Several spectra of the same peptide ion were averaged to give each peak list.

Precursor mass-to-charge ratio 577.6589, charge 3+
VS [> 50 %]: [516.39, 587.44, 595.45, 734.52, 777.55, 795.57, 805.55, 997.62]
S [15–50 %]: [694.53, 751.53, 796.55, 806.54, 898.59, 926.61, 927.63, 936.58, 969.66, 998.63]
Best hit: LRVPEVTMAFAGGAALK
Conf.: highly likely
Theoretical neutral mass: 1729.9549 Da
Bond coverage: 7 of 16
Fragment assignments:
- 516.39: y6
- 734.52: y8
- 587.44: y7
- 795.57: b7
- 777.55: b7-H2O
- 997.62: b9
- 805.55: y9
- 595.45: b5
- 694.53: b6
- 926.61: b8
- 998.63: b9 13C
- 796.55: b7 13C
- 969.66: a9
- 898.59: a8
- 806.54: y9 13C
- 936.58: y10
- 927.63: b8 13C

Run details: The biological material was derived from Zea mays. Fragmentation | HCD. Fragment masses are of low resolution, good to about 0.5 m/z.